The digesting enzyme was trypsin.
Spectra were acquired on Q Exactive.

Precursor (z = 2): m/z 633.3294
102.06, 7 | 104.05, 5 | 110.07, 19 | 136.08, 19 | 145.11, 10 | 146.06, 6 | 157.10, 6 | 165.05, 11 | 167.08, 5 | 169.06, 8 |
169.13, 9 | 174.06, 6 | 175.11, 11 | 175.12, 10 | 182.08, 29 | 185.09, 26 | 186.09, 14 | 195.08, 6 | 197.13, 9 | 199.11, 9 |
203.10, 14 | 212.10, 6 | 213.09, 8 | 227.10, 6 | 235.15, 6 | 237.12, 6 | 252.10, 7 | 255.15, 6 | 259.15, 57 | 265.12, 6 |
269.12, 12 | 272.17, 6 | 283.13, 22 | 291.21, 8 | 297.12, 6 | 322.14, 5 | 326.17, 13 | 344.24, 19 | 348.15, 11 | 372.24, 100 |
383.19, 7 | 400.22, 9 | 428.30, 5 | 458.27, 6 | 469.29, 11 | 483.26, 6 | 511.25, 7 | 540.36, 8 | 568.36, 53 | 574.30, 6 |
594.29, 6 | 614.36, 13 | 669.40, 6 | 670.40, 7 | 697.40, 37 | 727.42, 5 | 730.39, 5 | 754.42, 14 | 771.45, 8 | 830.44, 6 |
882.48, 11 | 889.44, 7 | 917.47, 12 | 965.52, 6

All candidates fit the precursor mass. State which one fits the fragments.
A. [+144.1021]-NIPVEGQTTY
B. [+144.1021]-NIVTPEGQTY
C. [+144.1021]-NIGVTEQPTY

Answer: A ([+144.1021]-NIPVEGQTTY).

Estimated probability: 99%
Matched peaks: 182.08 = y1, 283.13 = y2, 259.15 = b1, 372.24 = b2, 469.29 = b3, 568.36 = b4, 697.40 = b5, 754.42 = b6, 882.48 = b7, 265.12 = y2-H2O, 965.52 = b8-H2O, 344.24 = a2, 540.36 = a4, 669.40 = a5, 169.13 = PV-CO internal, 175.11 = TT-CO internal, 185.09 = TT-H2O internal, 186.09 = GQ internal, 197.13 = PV internal, 203.10 = TT internal, 326.17 = PVE internal, 383.19 = PVEG internal, 511.25 = PVEGQ internal, 102.06 = imm. E, 136.08 = imm. Y, 145.11 = cleaved tag